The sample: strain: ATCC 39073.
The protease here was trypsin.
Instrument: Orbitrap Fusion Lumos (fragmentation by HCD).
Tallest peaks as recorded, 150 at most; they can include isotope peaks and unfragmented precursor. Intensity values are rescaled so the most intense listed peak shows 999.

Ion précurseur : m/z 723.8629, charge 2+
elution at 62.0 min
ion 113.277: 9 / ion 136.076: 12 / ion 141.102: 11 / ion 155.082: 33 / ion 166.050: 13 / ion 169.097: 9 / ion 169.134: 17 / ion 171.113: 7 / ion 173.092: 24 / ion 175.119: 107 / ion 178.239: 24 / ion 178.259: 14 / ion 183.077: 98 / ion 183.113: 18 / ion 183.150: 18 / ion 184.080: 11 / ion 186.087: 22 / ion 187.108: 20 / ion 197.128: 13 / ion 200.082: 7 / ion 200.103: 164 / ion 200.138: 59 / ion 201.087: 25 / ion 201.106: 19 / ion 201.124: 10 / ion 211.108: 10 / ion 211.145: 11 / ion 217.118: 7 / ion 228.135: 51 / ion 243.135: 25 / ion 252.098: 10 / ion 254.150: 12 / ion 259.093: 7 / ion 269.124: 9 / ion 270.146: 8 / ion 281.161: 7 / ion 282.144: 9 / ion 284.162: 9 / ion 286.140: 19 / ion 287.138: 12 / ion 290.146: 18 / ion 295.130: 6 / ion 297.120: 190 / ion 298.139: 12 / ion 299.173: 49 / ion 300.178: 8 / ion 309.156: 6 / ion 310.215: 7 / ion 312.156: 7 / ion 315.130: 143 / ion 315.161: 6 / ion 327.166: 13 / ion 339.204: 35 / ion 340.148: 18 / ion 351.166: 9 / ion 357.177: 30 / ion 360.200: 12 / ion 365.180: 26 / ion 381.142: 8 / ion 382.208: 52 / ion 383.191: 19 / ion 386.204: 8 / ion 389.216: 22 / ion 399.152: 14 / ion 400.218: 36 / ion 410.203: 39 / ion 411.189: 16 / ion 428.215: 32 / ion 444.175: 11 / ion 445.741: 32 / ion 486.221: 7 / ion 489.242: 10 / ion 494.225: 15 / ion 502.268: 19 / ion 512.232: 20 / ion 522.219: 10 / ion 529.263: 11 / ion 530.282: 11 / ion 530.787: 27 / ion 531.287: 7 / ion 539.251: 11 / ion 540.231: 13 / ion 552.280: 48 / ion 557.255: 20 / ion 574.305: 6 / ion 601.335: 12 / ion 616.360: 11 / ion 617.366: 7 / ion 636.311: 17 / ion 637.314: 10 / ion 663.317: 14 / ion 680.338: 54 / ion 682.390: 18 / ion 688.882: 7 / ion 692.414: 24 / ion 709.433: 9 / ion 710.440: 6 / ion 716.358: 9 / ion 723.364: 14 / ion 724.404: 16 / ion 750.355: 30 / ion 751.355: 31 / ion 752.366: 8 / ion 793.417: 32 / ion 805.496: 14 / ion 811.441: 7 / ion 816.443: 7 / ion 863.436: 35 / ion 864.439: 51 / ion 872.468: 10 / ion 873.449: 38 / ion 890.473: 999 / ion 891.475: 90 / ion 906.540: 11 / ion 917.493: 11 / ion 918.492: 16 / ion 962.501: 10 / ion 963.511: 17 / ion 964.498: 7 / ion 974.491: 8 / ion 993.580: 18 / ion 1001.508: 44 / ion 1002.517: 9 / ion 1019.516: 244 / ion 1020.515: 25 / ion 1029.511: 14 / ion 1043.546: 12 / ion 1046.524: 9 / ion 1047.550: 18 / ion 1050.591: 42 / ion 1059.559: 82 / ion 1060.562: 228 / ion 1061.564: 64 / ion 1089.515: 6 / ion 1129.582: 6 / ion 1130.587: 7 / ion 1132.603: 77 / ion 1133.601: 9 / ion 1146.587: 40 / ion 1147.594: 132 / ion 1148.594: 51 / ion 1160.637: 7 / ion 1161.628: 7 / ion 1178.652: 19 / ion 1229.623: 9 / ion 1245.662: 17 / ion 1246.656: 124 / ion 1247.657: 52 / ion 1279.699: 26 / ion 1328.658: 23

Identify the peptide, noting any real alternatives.
1. EANLEPIQYVDR, very strong, 99%

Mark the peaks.
ion	m/z
y7+	890.473
y8+	1019.516
b3-H2O+	297.120
b3+	315.130
y1+	175.119
b2-H2O+	183.077
y7+ 13C	891.475
y9+	1132.603
internal NL-CO	200.138
y5+	680.338
internal NL	228.135
y4+	552.280
y8-H2O+	1001.508
b4-H2O+	410.203
y7-NH3+	873.449
a4+	400.218
internal PIQ	339.204
b4+	428.215
y6+	793.417
y7++	445.741
internal NLE	357.177
internal LE	243.135
y8+ 13C	1020.515
b2+	201.087
a2+	173.092
y3+	389.216
internal AN	186.087
b5+	557.255
internal PIQY	502.268
y2+	290.146
internal PI-CO	183.150
b4-NH3+	411.189
y5-NH3+	663.317
b5-NH3+	540.231
immonium Y	136.076
a3+	287.138
internal PIQYV	601.335
a5+	529.263
b5-H2O+	539.251
internal PI	211.145
b2-H2O+ 13C	184.080
y7-H2O+	872.468
y8-H2O+ 13C	1002.517
y9+ 13C	1133.601
y10-NH3+	1229.623
internal PIQYVD	716.358
Probable co-eluting peptide: AQVSPVLNFENAR, 2+, precursor 722.88. Ions: b2+ 200.103, b3+ 299.173, y3+ 360.200, b4+ 386.204, y4+ 489.242, y5+ 636.311, y6+ 750.355, y7+ 863.436, y8+ 962.501, y9+ 1059.559, y10+ 1146.587, y11+ 1245.662